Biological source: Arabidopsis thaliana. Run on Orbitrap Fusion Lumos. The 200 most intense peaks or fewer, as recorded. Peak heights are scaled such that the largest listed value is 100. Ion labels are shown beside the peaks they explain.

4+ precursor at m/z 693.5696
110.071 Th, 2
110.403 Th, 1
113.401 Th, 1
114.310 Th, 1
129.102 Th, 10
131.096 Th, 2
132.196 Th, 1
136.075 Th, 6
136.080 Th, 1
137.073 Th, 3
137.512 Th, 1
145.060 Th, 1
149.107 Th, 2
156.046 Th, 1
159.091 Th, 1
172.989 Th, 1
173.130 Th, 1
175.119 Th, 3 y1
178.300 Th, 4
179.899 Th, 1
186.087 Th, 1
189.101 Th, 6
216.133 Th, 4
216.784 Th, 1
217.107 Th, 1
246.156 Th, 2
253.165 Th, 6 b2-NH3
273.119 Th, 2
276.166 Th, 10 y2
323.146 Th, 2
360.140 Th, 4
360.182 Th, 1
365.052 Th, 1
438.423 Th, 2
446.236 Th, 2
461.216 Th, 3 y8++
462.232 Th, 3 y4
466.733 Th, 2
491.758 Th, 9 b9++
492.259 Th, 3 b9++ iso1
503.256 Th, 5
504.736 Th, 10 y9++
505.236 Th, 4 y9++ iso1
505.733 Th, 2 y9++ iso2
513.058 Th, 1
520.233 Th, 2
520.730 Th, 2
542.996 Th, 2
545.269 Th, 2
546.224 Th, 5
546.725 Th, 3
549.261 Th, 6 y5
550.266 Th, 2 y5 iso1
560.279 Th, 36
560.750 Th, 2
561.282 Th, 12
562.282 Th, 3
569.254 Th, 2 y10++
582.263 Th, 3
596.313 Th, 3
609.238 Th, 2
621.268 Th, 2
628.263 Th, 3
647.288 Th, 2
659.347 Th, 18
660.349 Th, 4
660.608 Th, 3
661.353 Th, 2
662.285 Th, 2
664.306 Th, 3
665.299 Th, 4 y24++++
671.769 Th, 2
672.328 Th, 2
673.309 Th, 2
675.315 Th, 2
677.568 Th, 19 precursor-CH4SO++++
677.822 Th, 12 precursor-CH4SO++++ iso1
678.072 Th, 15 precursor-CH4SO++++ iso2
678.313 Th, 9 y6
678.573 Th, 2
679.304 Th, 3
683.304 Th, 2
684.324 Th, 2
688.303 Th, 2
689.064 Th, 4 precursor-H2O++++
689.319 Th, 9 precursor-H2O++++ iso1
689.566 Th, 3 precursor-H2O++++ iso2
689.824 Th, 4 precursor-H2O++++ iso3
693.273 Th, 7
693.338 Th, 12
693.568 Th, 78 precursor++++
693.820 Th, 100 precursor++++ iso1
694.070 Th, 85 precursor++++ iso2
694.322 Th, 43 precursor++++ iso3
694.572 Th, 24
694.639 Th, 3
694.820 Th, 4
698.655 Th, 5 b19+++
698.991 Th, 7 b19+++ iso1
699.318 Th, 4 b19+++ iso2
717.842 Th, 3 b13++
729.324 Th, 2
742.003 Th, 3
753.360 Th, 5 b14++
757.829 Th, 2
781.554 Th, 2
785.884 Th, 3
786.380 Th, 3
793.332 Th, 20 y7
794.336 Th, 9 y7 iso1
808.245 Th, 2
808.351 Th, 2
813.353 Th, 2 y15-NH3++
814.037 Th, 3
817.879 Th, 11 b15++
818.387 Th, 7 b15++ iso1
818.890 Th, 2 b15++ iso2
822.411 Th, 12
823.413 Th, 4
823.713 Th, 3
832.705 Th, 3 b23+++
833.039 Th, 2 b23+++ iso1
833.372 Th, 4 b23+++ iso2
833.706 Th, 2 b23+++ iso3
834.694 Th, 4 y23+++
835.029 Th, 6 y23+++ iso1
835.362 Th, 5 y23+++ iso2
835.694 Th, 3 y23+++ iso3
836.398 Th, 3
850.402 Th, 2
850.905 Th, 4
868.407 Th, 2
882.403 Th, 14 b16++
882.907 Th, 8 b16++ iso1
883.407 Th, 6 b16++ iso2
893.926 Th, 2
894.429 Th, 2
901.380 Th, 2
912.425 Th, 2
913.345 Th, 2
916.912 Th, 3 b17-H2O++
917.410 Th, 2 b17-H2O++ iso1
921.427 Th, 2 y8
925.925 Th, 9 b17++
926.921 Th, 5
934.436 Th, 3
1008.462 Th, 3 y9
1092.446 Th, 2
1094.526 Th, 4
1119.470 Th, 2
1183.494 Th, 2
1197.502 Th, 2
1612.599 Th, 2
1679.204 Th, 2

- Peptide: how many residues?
  25 residues long.

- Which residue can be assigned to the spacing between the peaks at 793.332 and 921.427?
  A difference of 128.095 is observed; it matches lysine (K), residue mass 128.095.

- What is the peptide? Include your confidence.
  #1 IRPAGSREDM[Oxidation]TFGAEESKDESGETR, confident